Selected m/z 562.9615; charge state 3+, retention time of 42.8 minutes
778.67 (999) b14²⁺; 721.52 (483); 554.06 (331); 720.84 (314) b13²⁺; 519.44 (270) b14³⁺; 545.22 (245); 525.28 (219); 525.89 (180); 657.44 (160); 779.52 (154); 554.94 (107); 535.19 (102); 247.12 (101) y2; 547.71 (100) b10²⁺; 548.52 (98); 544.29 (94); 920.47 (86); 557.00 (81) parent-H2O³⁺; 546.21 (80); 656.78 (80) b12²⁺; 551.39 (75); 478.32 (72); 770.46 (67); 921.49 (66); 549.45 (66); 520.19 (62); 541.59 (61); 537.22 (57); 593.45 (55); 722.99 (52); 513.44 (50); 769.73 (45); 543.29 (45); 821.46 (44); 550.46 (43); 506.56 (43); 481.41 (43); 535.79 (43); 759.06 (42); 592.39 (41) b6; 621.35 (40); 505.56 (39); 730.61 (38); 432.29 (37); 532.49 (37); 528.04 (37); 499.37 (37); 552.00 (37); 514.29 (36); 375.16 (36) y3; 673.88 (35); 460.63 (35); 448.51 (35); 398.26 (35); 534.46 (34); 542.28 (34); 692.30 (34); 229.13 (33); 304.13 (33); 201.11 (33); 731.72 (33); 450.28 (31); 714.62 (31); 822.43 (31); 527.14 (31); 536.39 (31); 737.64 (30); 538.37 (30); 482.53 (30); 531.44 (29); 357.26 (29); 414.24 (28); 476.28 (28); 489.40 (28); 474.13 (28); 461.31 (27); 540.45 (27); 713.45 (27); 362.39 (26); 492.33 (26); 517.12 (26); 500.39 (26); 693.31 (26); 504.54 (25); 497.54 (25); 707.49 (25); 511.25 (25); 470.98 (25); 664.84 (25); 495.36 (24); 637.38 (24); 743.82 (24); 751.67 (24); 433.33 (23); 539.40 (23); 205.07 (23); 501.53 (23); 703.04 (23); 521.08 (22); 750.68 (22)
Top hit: VAKPPVMSFHFAQDL
ID confidence: high, 99%
Modified residues: none
Formula: C79H119N19O20S
Calculated monoisotopic mass: 1685.8599 Da
Share of listed intensity explained: 28%
Peptide ends: one end was not made by the enzyme
Residues whose order the peaks leave open: V1-V6, M7-H10, F11-A12

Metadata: Sample details: run type: standard; material: synthetic tryptic peptide pool. The mass spectrometer used was Orbitrap Fusion ETD, with CID as the fragmentation method. Fragment m/z values are accurate only to about 0.5. The peptides are synthetic standards.